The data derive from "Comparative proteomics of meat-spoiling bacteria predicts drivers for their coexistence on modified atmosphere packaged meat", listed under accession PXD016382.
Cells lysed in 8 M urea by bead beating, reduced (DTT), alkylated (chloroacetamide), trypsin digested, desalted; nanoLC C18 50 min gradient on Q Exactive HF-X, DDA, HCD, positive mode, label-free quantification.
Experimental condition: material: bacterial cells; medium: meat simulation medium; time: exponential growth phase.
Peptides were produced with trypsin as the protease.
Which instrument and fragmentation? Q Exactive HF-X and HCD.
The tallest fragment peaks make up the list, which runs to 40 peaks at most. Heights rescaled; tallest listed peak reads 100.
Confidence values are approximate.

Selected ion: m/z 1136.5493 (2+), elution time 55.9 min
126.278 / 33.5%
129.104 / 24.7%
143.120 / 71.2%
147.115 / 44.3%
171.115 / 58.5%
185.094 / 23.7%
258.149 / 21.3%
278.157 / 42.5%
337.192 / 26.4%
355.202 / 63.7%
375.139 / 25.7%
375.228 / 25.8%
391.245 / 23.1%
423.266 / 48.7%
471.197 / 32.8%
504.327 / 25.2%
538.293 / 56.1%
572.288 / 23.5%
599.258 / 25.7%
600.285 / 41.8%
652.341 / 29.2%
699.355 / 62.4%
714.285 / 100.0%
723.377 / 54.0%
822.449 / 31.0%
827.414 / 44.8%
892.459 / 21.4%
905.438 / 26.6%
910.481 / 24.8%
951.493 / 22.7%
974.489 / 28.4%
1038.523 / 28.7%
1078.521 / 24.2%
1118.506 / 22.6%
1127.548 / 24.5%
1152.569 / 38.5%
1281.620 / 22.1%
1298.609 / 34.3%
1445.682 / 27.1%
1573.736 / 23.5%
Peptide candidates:
  ISFDHVQFGYGEGTDDLLMK (confidence 0.99)
PTMs: none; Molecular formula: C102H150N24O33S; Monoisotopic mass: 2271.0518 Da; Precursor mass error: +14.2 ppm; Backbone bonds with an ion: 11 of 19; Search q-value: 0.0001; Source protein: ABC transporter ATP-binding protein (RAK27_01380, A0AAW9JUH4); Measured neutral mass: 2271.084 Da; Order taken from the database: I1-D4, G9-Y10, G11-E12, G13-D16
Peak identities: [(129.104, "y1-H2O"), (147.115, "y1"), (278.157, "y2"), (391.245, "y3"), (504.327, "y4"), (572.288, "a5"), (600.285, "b5"), (699.355, "b6"), (827.414, "b7"), (892.459, "y8"), (905.438, "y16++"), (974.489, "b8"), (1078.521, "y10"), (1127.548, "precursor-H2O++"), (1298.609, "y12"), (1445.682, "y13"), (1573.736, "y14")]